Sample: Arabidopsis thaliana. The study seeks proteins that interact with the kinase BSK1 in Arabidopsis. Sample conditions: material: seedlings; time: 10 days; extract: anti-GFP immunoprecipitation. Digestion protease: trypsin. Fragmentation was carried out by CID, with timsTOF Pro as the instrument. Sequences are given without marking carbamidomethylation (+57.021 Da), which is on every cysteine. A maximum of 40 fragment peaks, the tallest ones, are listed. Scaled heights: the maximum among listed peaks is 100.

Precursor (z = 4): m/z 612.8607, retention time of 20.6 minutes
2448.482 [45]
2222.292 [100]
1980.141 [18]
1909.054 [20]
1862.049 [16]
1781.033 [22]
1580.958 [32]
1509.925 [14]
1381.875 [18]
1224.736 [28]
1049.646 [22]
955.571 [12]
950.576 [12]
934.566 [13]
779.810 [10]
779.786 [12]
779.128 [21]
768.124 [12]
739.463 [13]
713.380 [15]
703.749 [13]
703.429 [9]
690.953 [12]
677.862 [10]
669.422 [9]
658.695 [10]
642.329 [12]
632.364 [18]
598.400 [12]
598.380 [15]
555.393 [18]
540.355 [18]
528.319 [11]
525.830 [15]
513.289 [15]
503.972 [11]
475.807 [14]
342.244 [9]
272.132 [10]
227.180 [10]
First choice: LLNKAQAEAEGKPAESKKPIVVK, 99%
Calculated monoisotopic mass: 2447.4112 Da; Error: +1.0 ppm; Explained intensity: 54%; Cleavages seen: 14 of 22; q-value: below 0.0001; Precursor neutral mass: 2447.414 Da; Order not fixed by the main ion series: G11-K12, P13-K17, P19-V22
Peak annotations:
2222.292 y21
1580.958 y15
1224.736 p²⁺
1781.033 y17
779.128 y22³⁺
1909.054 y18
555.393 y5
1980.141 y19
540.355 b5
598.380 y11²⁺
1509.925 y14
739.463 b7
768.124 b22³⁺
690.953 y13²⁺
503.972 y14³⁺
227.180 b2
342.244 y6²⁺
703.429 y20³⁺